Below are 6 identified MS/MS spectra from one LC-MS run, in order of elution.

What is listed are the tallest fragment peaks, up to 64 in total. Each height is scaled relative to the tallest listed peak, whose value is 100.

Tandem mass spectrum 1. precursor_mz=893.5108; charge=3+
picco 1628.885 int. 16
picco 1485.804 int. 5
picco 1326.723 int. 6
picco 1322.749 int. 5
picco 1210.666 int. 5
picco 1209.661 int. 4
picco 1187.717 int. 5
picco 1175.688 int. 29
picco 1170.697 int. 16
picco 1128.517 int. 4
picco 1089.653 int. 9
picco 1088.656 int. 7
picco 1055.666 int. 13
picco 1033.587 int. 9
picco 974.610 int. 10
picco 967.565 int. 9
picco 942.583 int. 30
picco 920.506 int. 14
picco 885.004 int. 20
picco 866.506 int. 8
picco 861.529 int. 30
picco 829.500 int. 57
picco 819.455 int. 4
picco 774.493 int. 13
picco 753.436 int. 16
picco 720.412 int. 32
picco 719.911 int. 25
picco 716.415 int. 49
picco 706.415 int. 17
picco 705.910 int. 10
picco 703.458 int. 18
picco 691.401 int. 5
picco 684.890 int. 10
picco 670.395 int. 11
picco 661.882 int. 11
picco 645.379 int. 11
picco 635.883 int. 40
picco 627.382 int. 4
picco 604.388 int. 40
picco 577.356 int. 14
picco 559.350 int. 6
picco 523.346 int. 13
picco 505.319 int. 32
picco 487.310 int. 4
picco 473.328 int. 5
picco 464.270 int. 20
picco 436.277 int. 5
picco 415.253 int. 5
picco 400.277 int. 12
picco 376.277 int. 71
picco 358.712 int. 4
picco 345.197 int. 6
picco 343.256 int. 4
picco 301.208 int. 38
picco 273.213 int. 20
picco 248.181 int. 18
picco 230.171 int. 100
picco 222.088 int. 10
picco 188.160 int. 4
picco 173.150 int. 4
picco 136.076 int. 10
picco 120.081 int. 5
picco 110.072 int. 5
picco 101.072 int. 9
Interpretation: [+229.1629]-AVSTGAIILDM[+15.9949]NASNLSAVVEK[+229.1629] via the M+1 peak
Estimated probability: 0.85
Runners-up: none of these (prob. 0.15)
Modified residues: a TMT 6/10/11-plex tag on the N-terminus, oxidation on M11 and a TMT 6/10/11-plex tag on K22
Taxon: Oreochromis niloticus
What each peak is:
whole tag: 230.171
a1: 273.213
b1: 301.208
y1: 376.277
b2: 400.277
b3: 487.310
y2: 505.319
y3: 604.388
b5: 645.379
y4: 703.458
b6: 716.415
y5: 774.493
b7: 829.500
y6: 861.529
b8: 942.583
y7: 974.610
b9: 1055.666
y8: 1088.656
y8 iso1: 1089.653
b10: 1170.697
y9: 1175.688

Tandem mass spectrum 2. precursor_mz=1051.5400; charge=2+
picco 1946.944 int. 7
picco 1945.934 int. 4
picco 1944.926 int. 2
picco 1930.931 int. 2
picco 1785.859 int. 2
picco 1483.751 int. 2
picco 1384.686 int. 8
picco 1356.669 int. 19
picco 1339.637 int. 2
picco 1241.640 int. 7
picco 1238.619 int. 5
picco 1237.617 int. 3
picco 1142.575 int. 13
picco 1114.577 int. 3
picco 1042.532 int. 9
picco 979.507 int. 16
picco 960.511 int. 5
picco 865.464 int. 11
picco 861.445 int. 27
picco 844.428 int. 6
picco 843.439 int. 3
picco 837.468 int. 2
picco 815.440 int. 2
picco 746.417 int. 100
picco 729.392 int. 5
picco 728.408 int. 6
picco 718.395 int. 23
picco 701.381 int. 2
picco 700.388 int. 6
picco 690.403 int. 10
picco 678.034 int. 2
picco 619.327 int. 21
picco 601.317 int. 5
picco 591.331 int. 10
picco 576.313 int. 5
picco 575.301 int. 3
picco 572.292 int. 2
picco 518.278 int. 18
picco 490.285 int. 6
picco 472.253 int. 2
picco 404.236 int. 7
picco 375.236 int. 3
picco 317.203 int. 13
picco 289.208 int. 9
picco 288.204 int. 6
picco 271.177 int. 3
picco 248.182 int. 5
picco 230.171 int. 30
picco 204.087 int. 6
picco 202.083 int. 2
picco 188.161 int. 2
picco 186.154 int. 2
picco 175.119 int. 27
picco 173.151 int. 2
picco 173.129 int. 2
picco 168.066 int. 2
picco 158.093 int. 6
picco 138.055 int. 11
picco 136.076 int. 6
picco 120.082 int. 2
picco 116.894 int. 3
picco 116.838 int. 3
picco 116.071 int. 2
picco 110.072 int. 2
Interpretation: [+229.1629]-SSNTVFNYVN[+0.9840]GISNSLR
Estimated probability: 0.99
Runners-up: none
Modified residues: a TMT 6/10/11-plex tag on the N-terminus and deamidation on N10
Taxon: Oreochromis niloticus
What each peak is:
imm(F): 120.082
imm(Y): 136.076
y1-NH3: 158.093
y1: 175.119
int. SN: 202.083
whole tag: 230.171
y2-NH3: 271.177
y2: 288.204
a1: 289.208
b1: 317.203
y3: 375.236
b2: 404.236
y4-NH3: 472.253
a3: 490.285
b3: 518.278
y5: 576.313
a4: 591.331
b4-H2O: 601.317
b4: 619.327
a5: 690.403
b5-H2O: 700.388
b5: 718.395
y7-H2O: 728.408
y7-NH3: 729.392
y7: 746.417
a6: 837.468
y8-H2O: 843.439
y8: 861.445
b6: 865.464
y9: 960.511
b7: 979.507
prec-H2O^2+: 1042.532
a8: 1114.577
b8: 1142.575
y11: 1237.617
b9: 1241.640
b10-NH3: 1339.637
b10: 1356.669
y12: 1384.686
y13: 1483.751

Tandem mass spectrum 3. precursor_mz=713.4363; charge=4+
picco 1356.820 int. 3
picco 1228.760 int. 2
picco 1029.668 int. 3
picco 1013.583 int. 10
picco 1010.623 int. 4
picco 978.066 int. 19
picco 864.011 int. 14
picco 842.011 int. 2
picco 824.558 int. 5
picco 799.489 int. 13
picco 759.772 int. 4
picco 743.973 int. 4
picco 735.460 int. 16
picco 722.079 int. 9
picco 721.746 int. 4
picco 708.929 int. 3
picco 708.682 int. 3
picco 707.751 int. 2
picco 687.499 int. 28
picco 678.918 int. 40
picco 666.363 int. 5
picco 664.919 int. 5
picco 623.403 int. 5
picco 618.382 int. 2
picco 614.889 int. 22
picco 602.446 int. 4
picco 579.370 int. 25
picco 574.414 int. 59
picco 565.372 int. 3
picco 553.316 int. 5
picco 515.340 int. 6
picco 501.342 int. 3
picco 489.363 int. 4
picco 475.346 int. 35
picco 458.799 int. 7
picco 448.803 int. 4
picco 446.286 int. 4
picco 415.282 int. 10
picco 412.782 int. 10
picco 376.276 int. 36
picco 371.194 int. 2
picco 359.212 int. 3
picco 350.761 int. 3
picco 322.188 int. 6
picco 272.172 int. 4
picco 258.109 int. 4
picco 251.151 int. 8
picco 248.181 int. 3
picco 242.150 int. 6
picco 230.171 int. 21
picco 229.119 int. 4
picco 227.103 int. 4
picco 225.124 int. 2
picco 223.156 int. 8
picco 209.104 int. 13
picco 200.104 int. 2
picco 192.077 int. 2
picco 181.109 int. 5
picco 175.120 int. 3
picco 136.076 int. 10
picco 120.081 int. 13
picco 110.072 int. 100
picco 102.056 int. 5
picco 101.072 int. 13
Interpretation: [+229.1629]-K[+229.1629]LESLQAQLQELDAHIVVK[+229.1629] via the M+1 peak
Estimated probability: 0.99
Runners-up: none
Modified residues: a TMT 6/10/11-plex tag on the N-terminus, a TMT 6/10/11-plex tag on K1 and a TMT 6/10/11-plex tag on K19
Taxon: Oreochromis niloticus
What each peak is:
imm(Q): 101.072
imm(E): 102.056
imm(H): 110.072
int. AH-CO: 181.109
int. QA: 200.104
int. AH: 209.104
int. HI-CO: 223.156
int. LD: 229.119
whole tag: 230.171
int. LQ: 242.150
int. HI: 251.151
int. QE: 258.109
int. AHI: 322.188
b2^2+: 350.761
int. LQE: 371.194
y1: 376.276
y5^2+: 412.782
b3^2+: 415.282
b4^2+: 458.799
y2: 475.346
b5^2+: 515.340
y3: 574.414
b6^2+: 579.370
b7^2+: 614.889
b8^2+: 678.918
y4: 687.499
prec-H2O^4+: 708.682
prec-NH3^4+: 708.929
b15^3+: 721.746
b15^3+ iso1: 722.079
b9^2+: 735.460
b10^2+: 799.489
y5: 824.558
b11^2+: 864.011
b13^2+: 978.066
y7: 1010.623
b14^2+: 1013.583
b5: 1029.668
b7: 1228.760
b8: 1356.820

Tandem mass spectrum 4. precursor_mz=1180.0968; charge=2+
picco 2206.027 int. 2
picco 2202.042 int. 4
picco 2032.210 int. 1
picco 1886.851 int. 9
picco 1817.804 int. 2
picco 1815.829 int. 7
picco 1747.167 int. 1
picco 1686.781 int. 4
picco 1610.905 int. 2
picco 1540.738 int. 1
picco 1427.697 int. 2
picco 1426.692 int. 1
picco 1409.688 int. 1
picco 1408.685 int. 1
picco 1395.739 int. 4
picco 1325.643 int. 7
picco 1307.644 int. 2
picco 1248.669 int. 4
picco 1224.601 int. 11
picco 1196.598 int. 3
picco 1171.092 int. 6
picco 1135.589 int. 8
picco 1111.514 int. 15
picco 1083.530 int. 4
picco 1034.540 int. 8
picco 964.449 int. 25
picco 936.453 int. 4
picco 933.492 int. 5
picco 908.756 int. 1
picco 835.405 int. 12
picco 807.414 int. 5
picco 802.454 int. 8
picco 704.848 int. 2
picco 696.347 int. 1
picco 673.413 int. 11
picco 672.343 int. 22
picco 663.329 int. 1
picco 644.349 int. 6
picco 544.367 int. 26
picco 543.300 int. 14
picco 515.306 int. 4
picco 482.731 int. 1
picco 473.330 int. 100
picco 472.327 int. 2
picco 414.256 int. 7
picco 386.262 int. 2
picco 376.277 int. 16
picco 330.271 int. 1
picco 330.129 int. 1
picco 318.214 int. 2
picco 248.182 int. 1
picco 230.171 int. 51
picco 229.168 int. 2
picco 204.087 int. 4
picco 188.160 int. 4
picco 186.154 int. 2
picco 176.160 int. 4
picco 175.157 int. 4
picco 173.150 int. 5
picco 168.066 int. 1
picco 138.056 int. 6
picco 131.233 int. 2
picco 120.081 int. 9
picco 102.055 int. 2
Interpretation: [+229.1629]-PSEEYEFLTTMEEAPK[+229.1629]
Estimated probability: 0.99
Runners-up: none
Modified residues: a TMT 6/10/11-plex tag on the N-terminus and a TMT 6/10/11-plex tag on K16
Taxon: Oreochromis niloticus
What each peak is:
imm(E): 102.055
imm(F): 120.081
whole tag: 230.171
int. EEA: 330.129
y1: 376.277
a2: 386.262
b2: 414.256
y2: 473.330
a3: 515.306
b3: 543.300
y3: 544.367
a4: 644.349
b4: 672.343
y4: 673.413
y5: 802.454
a5: 807.414
b5: 835.405
y6: 933.492
a6: 936.453
b6: 964.449
y7: 1034.540
b7: 1111.514
y8: 1135.589
prec-H2O^2+: 1171.092
b8: 1224.601
y9: 1248.669
b9-H2O: 1307.644
b9: 1325.643
y10: 1395.739
b10-H2O: 1408.685
b10-H2O iso1: 1409.688
b10: 1426.692
b12: 1686.781
b13: 1815.829
b14: 1886.851

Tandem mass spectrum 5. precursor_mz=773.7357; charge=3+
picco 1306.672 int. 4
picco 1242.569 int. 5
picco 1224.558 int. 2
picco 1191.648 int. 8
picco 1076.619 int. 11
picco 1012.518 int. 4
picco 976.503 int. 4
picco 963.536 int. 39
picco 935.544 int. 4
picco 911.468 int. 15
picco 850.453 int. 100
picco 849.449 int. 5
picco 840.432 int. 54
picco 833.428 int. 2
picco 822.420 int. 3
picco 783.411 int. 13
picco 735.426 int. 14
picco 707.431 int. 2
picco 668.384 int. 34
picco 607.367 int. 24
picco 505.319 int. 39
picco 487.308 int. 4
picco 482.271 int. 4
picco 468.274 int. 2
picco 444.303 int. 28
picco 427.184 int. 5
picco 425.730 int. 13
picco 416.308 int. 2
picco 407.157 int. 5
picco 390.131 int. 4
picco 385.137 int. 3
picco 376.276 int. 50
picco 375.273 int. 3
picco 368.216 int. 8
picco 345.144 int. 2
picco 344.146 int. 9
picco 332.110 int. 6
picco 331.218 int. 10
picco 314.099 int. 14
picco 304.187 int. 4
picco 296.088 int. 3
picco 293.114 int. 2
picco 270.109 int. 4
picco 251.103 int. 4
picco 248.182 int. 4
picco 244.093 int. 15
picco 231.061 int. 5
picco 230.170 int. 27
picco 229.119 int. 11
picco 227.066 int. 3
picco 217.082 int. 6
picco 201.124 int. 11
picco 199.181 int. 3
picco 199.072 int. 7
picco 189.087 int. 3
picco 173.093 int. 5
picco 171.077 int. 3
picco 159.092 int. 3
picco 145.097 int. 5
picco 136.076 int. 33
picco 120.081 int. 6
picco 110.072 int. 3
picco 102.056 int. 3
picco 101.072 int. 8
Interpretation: [+229.1629]-TLYQDILDDTAGDYEK[+229.1629] via the M+1 peak
Estimated probability: 0.99
Runners-up: none
Modified residues: a TMT 6/10/11-plex tag on the N-terminus and a TMT 6/10/11-plex tag on K16
Taxon: Oreochromis niloticus
What each peak is:
imm(Q): 101.072
imm(E): 102.056
imm(Y): 136.076
int. TA-CO: 145.097
int. TA: 173.093
int. DT-CO: 189.087
int. DT-H2O: 199.072
int. DI-CO: 201.124
int. DT: 217.082
int. DI: 229.119
whole tag: 230.170
int. DD: 231.061
int. QD: 244.093
int. YE: 293.114
int. DDT-H2O: 314.099
b1: 331.218
int. DDT: 332.110
int. LDD: 344.146
int. DTAG: 345.144
y1: 376.276
int. YQD: 407.157
a2: 416.308
b2: 444.303
y2-H2O: 487.308
y2: 505.319
b3: 607.367
y3: 668.384
a4: 707.431
b4: 735.426
y4: 783.411
y5-H2O: 822.420
b5-NH3: 833.428
y5: 840.432
b5: 850.453
y6: 911.468
a6: 935.544
b6: 963.536
y7: 1012.518
b7: 1076.619
b8: 1191.648
y9-H2O: 1224.558
y9: 1242.569
b9: 1306.672

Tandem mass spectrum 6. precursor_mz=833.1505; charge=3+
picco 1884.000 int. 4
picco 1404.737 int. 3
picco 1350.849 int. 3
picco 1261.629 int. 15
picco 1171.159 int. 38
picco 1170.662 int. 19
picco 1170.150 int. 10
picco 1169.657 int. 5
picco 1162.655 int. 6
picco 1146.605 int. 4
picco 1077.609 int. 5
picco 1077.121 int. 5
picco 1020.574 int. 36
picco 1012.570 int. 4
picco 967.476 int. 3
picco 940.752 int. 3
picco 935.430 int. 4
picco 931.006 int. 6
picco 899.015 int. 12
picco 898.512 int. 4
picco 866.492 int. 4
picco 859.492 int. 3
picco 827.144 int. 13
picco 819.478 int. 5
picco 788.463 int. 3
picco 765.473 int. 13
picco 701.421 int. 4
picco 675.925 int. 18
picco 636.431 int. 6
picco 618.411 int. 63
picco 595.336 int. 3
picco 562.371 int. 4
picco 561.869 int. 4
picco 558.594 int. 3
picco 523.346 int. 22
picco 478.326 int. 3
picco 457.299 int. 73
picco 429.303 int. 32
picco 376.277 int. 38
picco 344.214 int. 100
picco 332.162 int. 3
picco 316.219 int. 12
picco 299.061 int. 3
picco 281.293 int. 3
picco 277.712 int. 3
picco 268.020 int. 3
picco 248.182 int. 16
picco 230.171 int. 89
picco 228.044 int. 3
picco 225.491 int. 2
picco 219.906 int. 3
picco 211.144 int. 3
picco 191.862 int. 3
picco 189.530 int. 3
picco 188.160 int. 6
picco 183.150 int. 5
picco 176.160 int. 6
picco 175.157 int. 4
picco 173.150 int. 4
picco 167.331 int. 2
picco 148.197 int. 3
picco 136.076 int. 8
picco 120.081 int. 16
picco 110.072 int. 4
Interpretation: [+229.1629]-NLPFSATADDLK[+229.1629]EIFK[+229.1629] via the M+1 peak
Estimated probability: 0.99
Runners-up: none
Modified residues: a TMT 6/10/11-plex tag on the N-terminus, a TMT 6/10/11-plex tag on K12 and a TMT 6/10/11-plex tag on K16
Taxon: Oreochromis niloticus
What each peak is:
imm(F): 120.081
int. LP-CO: 183.150
int. LP: 211.144
whole tag: 230.171
a1: 316.219
int. PFS: 332.162
b1: 344.214
y1: 376.277
a2: 429.303
b2: 457.299
y2: 523.346
y5^2+: 561.869
y5^2+ iso1: 562.371
y6^2+: 618.411
y3: 636.431
y7^2+: 675.925
b4: 701.421
y4: 765.473
y10^2+: 819.478
prec-NH3^3+: 827.144
b6: 859.492
b12^2+: 866.492
y12^2+: 898.512
y12^2+ iso1: 899.015
b13^2+: 931.006
y14^2+: 1020.574
y15^2+: 1077.121
b9: 1146.605
b10: 1261.629
y7: 1350.849

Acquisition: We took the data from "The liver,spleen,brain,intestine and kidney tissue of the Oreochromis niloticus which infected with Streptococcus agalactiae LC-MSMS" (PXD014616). Source organism: Oreochromis niloticus niloticus. Recorded for this sample: fraction: 5. Digest: trypsin. MS/MS on Q Exactive, fragmentation by HCD.